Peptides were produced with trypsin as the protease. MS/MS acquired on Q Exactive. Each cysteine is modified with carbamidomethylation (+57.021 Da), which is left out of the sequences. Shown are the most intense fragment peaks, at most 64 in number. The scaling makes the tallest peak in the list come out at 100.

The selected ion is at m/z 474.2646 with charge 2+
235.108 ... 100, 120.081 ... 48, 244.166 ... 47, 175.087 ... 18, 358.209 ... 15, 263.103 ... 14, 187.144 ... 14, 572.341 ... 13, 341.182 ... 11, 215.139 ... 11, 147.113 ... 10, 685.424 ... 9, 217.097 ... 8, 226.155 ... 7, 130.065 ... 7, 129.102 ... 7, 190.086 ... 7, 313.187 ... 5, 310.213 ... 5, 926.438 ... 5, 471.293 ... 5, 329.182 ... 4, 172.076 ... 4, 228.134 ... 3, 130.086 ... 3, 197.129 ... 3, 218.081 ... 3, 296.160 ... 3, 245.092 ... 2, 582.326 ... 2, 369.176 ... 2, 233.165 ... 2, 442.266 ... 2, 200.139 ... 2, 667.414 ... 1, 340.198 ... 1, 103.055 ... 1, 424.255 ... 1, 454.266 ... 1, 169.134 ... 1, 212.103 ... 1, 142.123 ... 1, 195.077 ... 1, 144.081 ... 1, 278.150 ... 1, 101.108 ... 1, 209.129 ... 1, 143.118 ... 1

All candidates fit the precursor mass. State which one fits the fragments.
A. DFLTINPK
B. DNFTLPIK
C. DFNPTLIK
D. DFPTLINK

A. The counts of b and y ions that match are 7 for A, 1 for B, 3 for C and 4 for D.

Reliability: secure, 99%
Matched peaks:
mz,ion
147.113,y1
244.166,y2
358.209,y3
471.293,y4
572.341,y5
685.424,y6
263.103,b2
129.102,y1-H2O
130.086,y1-NH3
226.155,y2-H2O
340.198,y3-H2O
341.182,y3-NH3
454.266,y4-NH3
667.414,y6-H2O
245.092,b2-H2O
235.108,a2
187.144,int LT-CO
197.129,int LT-H2O
200.139,int IN-CO
212.103,int NP
215.139,int LT
228.134,int IN
329.182,int TIN
442.266,int LTIN
101.108,immonium K
120.081,immonium F